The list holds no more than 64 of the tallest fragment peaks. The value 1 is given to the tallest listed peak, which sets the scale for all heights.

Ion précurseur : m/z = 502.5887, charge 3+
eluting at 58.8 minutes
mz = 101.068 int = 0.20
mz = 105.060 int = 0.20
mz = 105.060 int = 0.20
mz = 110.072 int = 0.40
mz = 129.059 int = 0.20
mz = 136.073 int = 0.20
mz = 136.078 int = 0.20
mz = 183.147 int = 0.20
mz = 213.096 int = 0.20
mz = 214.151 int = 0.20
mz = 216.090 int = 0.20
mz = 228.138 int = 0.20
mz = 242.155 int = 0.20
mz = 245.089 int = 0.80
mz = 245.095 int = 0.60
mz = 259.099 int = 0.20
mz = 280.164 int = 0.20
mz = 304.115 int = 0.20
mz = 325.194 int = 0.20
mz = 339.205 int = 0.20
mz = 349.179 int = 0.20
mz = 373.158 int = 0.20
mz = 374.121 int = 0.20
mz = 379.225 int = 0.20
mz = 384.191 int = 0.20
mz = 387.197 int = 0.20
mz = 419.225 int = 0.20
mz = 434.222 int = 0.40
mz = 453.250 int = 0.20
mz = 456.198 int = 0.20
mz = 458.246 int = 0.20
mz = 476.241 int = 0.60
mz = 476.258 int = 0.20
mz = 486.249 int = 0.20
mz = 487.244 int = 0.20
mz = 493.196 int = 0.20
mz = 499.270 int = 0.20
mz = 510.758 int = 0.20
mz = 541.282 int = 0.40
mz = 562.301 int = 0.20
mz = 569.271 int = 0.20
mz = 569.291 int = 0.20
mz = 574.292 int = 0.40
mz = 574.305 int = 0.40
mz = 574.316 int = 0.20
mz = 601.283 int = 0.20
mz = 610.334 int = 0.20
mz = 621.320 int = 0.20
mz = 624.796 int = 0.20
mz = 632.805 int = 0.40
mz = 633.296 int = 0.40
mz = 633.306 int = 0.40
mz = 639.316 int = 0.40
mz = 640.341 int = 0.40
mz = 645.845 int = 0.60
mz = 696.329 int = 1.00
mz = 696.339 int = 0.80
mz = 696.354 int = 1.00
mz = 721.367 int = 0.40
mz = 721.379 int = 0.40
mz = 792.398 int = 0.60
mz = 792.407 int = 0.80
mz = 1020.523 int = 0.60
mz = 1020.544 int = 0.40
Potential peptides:
- GALPM[+15.9949]PNIGYGSNAK: high, 99%
Modifications: oxidation on M5
Molecular formula: C65H104N18O21S
Precursor mass error: +6.5 ppm
Intensity explained: 28%
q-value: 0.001
Protein match: Uncharacterized protein (CHLRE_06g289550v5, A8J2G4)
Residues: 49-63
Neutral mass: 1504.744 Da
Residues whose order the peaks leave open: G1-L3, P6-I8, S12-K15
Fragment annotation:
mz = 101.068 int = 0.20 ann = ?
mz = 105.060 int = 0.20 ann = ?
mz = 105.060 int = 0.20 ann = ?
mz = 110.072 int = 0.40 ann = ?
mz = 129.059 int = 0.20 ann = ?
mz = 136.073 int = 0.20 ann = ?
mz = 136.078 int = 0.20 ann = Y immonium
mz = 183.147 int = 0.20 ann = ?
mz = 213.096 int = 0.20 ann = ?
mz = 214.151 int = 0.20 ann = a3+
mz = 216.090 int = 0.20 ann = ?
mz = 228.138 int = 0.20 ann = ?
mz = 242.155 int = 0.20 ann = ?
mz = 245.089 int = 0.80 ann = ?
mz = 245.095 int = 0.60 ann = ?
mz = 259.099 int = 0.20 ann = ?
mz = 280.164 int = 0.20 ann = ?
mz = 304.115 int = 0.20 ann = ?
mz = 325.194 int = 0.20 ann = ?
mz = 339.205 int = 0.20 ann = b4+
mz = 349.179 int = 0.20 ann = ?
mz = 373.158 int = 0.20 ann = ?
mz = 374.121 int = 0.20 ann = ?
mz = 379.225 int = 0.20 ann = ?
mz = 384.191 int = 0.20 ann = ?
mz = 387.197 int = 0.20 ann = ?
mz = 419.225 int = 0.20 ann = y4+
mz = 434.222 int = 0.40 ann = ?
mz = 453.250 int = 0.20 ann = ?
mz = 456.198 int = 0.20 ann = ?
mz = 458.246 int = 0.20 ann = ?
mz = 476.241 int = 0.60 ann = y5+
mz = 476.258 int = 0.20 ann = ?
mz = 486.249 int = 0.20 ann = ?
mz = 487.244 int = 0.20 ann = ?
mz = 493.196 int = 0.20 ann = ?
mz = 499.270 int = 0.20 ann = ?
mz = 510.758 int = 0.20 ann = y10++
mz = 541.282 int = 0.40 ann = ?
mz = 562.301 int = 0.20 ann = ?
mz = 569.271 int = 0.20 ann = ?
mz = 569.291 int = 0.20 ann = ?
mz = 574.292 int = 0.40 ann = ?
mz = 574.305 int = 0.40 ann = ?
mz = 574.316 int = 0.20 ann = ?
mz = 601.283 int = 0.20 ann = ?
mz = 610.334 int = 0.20 ann = ?
mz = 621.320 int = 0.20 ann = ?
mz = 624.796 int = 0.20 ann = ?
mz = 632.805 int = 0.40 ann = y12++
mz = 633.296 int = 0.40 ann = ?
mz = 633.306 int = 0.40 ann = y12++ isotope
mz = 639.316 int = 0.40 ann = y6+
mz = 640.341 int = 0.40 ann = ?
mz = 645.845 int = 0.60 ann = ?
mz = 696.329 int = 1.00 ann = y7+
mz = 696.339 int = 0.80 ann = ?
mz = 696.354 int = 1.00 ann = ?
mz = 721.367 int = 0.40 ann = ?
mz = 721.379 int = 0.40 ann = ?
mz = 792.398 int = 0.60 ann = y8-NH3+
mz = 792.407 int = 0.80 ann = b8-H2O+
mz = 1020.523 int = 0.60 ann = y10+
mz = 1020.544 int = 0.40 ann = ?

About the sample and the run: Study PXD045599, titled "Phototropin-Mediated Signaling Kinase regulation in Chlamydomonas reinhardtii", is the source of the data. Sample origin: Chlamydomonas reinhardtii. The protein sample was treated with trypsin for digestion. These spectra were measured on TripleTOF 5600.